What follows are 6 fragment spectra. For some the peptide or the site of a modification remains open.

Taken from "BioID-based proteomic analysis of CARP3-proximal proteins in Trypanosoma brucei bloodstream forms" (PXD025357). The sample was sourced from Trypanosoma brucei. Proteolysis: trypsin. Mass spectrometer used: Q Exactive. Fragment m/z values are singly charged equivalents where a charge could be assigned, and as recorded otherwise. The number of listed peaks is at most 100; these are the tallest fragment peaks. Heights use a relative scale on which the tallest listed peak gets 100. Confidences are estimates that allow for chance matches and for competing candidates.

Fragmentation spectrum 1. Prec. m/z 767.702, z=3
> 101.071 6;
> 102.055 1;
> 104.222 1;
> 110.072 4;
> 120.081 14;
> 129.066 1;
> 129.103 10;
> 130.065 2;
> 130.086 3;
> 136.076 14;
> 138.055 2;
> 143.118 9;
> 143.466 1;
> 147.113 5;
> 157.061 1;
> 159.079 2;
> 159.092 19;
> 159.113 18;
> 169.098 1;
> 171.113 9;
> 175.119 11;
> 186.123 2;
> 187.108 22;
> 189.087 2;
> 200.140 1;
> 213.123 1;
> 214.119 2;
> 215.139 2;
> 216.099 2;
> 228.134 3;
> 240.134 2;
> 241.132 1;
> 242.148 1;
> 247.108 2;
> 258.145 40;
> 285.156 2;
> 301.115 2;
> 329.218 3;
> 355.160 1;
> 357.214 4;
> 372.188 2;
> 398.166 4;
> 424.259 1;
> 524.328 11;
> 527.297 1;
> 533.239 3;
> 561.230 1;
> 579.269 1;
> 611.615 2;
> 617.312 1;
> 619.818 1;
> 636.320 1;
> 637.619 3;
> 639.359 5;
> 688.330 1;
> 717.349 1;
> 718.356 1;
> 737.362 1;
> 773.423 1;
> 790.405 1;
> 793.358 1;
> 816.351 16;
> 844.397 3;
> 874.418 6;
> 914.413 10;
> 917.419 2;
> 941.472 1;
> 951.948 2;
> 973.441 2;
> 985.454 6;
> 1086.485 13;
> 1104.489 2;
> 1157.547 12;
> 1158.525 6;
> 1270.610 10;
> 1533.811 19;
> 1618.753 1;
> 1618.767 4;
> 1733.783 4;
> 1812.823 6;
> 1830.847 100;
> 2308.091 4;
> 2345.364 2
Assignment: SVAVNPN[+0.9840]GQYLATAC[+57.0215]DDHLVR
Confidence: highly likely, 90%
Competing matches: nothing close
Modifications: deamidation on N7 and carbamidomethylation on C15 | Protein: Ribosome biogenesis protein BOP1 homolog (Tb11.02.4620, Q384Z1) | Precursor neutral mass: 2300.084 Da | Order not fixed by the main ion series: S1-V2, G8-Q9, C15-D16, H18-V20
Peak labels: imm Q at 101.071, imm H at 110.072, imm Y at 136.076, int(VA-CO) at 143.118, a2 at 159.113, b2-H2O at 169.098, int(VA) at 171.113, y1 at 175.119, int(VN-CO) at 186.123, b2 at 187.108, int(VN) at 214.119, b3-H2O at 240.134, b3 at 258.145, int(AVN) at 285.156, int(N[+0.9840]GQ) at 301.115, a4 at 329.218, b4 at 357.214, int(PN[+0.9840]GQ) at 398.166, y4 at 524.328, int(PN[+0.9840]GQY) at 561.230, y10^2 at 579.269, y5 at 639.359, y12^2 at 717.349, y6-NH3 at 737.362, y7 at 914.413, y8 at 985.454, y9 at 1086.485, y10 at 1157.547, y11 at 1270.610, y14 at 1618.767, y15 at 1733.783, y16-H2O at 1812.823, y16 at 1830.847

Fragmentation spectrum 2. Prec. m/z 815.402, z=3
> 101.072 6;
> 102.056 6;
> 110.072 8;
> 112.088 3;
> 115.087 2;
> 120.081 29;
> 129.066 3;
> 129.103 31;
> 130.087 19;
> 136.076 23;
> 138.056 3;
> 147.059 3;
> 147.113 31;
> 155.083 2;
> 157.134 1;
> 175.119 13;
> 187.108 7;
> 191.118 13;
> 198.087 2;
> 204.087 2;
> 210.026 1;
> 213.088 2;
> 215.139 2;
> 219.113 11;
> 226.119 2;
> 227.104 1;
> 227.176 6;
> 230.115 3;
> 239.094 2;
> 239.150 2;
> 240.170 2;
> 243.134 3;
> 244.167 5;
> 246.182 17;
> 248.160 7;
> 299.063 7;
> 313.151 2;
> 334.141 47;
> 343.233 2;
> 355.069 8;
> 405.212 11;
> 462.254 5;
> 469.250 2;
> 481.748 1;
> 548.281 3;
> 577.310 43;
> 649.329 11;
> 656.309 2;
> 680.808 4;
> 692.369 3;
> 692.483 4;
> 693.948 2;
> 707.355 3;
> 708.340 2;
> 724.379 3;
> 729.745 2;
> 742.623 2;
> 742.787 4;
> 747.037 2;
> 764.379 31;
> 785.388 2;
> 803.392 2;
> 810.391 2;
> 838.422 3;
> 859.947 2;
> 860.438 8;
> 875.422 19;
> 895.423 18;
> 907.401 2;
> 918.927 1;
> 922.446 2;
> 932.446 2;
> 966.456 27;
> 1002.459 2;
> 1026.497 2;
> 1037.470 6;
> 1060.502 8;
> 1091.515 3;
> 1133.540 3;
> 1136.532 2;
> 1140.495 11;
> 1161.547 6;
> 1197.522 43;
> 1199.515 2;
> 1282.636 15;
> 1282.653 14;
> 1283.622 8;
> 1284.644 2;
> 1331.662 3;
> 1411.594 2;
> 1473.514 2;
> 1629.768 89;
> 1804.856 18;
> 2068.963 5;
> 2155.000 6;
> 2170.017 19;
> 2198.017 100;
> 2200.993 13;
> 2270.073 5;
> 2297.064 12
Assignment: VRYETPEGQTPGAFRDYTEVK selected as M+1
Confidence: almost certain, 99%
Competing matches: nothing close
Modifications: none | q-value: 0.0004 | Protein: Ubiquitin-like 1-activating enzyme E1A (Tb09.211.3610, Q38DE8) | Precursor neutral mass: 2443.184 Da (M+1 peak) | Order not fixed by the main ion series: V1-E4, P6-E7, P11-D16, Y17-T18
Peak labels: imm Q at 101.072, imm E at 102.056, imm R-NH3 at 112.088, imm F at 120.081, y1-H2O at 129.103, y1-NH3 at 130.087, imm Y at 136.076, y1 at 147.113, int(PGA) at 226.119, b2-NH3 at 239.150, y2 at 246.182, b4 at 548.281, b5 at 649.329, b7 at 875.422, b8 at 932.446, b9 at 1060.502, b10 at 1161.547, y11 at 1282.636, b16 at 1804.856, b18 at 2068.963, y19-H2O at 2170.017, b19 at 2198.017, b20 at 2297.064

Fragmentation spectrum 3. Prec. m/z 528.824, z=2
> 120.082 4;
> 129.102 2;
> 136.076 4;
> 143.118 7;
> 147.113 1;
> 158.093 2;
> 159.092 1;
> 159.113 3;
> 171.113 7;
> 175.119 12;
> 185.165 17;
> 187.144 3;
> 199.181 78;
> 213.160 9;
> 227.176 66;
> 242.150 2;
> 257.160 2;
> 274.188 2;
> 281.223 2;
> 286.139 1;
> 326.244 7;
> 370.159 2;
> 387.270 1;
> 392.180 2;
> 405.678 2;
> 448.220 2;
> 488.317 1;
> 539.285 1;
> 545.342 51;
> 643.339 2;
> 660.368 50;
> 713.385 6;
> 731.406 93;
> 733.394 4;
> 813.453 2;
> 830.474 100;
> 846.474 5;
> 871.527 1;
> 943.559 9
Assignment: LLVEK[+27.9949]SALR
Confidence: more likely than not, 70%
Competing matches: LLVEKS[+27.9949]ALR (less likely, 15%)
Protein: Signal recognition particle subunit SRP68 (Tb04.29M18.150, D6XFC1) | Precursor neutral mass: 1055.633 Da
Peak labels (best match): y1-NH3 at 158.093, y1 at 175.119, int(LV-CO) at 185.165, a2 at 199.181, int(LV) at 213.160, b2 at 227.176, int(EK[+27.9949]) at 286.139, b3 at 326.244, y6 at 731.406, y7-NH3 at 813.453, y7 at 830.474, y8 at 943.559

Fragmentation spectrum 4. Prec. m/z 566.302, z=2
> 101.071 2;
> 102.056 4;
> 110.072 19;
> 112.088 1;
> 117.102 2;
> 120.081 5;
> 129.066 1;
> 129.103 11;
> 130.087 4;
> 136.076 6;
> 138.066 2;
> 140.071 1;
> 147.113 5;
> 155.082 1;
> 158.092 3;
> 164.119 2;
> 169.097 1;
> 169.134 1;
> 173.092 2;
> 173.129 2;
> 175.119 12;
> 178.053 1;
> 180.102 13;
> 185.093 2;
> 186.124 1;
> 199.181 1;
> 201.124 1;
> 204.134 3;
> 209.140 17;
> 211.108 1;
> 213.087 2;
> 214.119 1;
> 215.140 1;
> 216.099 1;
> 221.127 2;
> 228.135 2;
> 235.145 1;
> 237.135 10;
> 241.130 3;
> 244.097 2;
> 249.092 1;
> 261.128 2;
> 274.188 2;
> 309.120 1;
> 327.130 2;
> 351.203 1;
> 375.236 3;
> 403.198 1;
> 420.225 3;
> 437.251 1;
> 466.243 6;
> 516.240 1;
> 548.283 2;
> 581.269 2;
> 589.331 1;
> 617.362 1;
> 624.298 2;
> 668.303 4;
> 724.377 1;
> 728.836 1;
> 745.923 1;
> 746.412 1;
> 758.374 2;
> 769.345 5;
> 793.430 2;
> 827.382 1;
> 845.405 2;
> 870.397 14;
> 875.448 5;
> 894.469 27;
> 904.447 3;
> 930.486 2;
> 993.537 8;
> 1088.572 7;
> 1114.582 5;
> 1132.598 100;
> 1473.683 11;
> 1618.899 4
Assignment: HVTNIEYVR selected as M+1
Confidence: almost certain, 99%
Competing matches: nothing close
Modifications: none | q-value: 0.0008 | Protein: Uncharacterized protein (Tb11.02.0220, Q386P8) | Precursor neutral mass: 1130.589 Da (M+1 peak) | Order not fixed by the main ion series: T3-E6
Peak labels: imm E at 102.056, imm H at 110.072, imm R-NH3 at 112.088, imm Y at 136.076, y1-NH3 at 158.092, y1 at 175.119, a2 at 209.140, b2 at 237.135, y2 at 274.188, y3-NH3 at 420.225, y3 at 437.251, b5-NH3 at 548.283, y7 at 894.469, y8 at 993.537

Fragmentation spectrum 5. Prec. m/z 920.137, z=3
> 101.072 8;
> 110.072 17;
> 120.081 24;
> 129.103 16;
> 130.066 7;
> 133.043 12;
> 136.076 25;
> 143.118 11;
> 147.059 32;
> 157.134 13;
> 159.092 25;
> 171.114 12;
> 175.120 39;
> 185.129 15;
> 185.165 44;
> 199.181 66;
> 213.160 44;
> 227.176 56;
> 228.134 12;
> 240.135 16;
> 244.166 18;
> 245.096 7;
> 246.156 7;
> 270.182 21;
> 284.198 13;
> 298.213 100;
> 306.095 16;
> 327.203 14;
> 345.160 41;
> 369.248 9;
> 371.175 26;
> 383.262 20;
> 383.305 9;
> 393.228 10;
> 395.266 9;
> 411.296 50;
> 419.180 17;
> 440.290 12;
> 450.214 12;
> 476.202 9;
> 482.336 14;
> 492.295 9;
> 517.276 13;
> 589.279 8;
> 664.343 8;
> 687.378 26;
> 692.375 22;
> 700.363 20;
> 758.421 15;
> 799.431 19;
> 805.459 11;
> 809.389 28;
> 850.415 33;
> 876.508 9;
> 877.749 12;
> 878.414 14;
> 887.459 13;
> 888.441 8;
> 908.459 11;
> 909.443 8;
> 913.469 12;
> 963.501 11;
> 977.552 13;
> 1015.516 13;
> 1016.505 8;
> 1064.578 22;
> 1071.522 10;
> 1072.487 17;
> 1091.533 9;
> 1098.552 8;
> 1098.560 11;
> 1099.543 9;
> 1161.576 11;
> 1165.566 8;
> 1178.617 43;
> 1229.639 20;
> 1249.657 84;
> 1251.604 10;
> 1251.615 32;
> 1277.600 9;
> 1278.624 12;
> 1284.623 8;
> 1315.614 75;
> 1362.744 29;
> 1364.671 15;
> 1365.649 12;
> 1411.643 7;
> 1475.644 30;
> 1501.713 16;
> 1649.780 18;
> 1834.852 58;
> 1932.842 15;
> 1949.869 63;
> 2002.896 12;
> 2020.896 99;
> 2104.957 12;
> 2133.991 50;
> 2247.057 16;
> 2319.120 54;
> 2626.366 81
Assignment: VLIGLGVGILC[+57.0215]SVC[+57.0215]PM[+15.9949]YVNENAHPK selected as M+2
Confidence: highly likely, 90%
Competing matches: nothing close
Modifications: carbamidomethylation on C11, carbamidomethylation on C14 and oxidation on M16 | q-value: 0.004 | Precursor neutral mass: 2757.389 Da (M+2 peak) | Order not fixed by the main ion series: V1-L2, I3-G4, L5-V7, G8-V13, P15-M16, N19-H23, P24-K25
Peak labels: imm H at 110.072, y1-H2O at 129.103, imm C(cam) at 133.043, imm Y at 136.076, a2 at 185.165, b2 at 213.160, y2 at 244.166, b4 at 383.262, y7 at 809.389, y8 at 908.459, precursor-H2O^3 at 913.469, y9 at 1071.522, y11-CH4SO at 1251.615, y11 at 1315.614, y12-CH4SO at 1411.643, y12 at 1475.644, y18 at 2104.957

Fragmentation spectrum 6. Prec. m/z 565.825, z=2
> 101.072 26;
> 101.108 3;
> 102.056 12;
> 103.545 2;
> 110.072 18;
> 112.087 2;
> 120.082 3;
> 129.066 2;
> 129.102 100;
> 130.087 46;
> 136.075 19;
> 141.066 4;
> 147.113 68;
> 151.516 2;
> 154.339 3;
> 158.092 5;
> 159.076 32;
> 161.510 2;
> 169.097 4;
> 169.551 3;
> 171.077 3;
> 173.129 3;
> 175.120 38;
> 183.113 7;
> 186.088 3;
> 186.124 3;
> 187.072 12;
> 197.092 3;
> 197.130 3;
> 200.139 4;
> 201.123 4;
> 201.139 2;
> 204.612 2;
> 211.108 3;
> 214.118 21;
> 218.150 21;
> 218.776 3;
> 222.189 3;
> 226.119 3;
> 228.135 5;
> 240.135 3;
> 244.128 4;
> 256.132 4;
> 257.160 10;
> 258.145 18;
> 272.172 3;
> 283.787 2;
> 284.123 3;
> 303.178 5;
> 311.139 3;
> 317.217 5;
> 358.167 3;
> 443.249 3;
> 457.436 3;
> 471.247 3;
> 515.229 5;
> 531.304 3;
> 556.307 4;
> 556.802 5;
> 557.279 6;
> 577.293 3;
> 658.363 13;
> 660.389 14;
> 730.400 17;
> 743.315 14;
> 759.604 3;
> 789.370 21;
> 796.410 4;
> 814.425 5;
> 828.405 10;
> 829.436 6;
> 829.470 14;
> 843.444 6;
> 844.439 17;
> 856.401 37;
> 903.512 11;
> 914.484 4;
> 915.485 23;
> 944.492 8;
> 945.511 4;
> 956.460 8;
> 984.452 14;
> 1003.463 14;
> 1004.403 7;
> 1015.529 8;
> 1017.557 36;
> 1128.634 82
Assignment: LNDKETIVAK
Confidence: almost certain, 99%
Competing matches: nothing close
Modifications: none | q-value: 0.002 | Protein: Post-transcriptional regulator MKT1L (MKT1L, Q38C92) | Precursor neutral mass: 1129.635 Da | Order not fixed by the main ion series: D3-K4, E5-I7
Peak labels: imm K at 101.108, imm E at 102.056, y1-H2O at 129.102, y1-NH3 at 130.087, y1 at 147.113, a2 at 200.139, y2-NH3 at 201.123, b2-NH3 at 211.108, y2 at 218.150, b2 at 228.135, y3 at 317.217, y8-H2O^2 at 443.249, b4 at 471.247, y6 at 660.389, b7-H2O at 796.410, b7 at 814.425, y8 at 903.512, y9 at 1017.557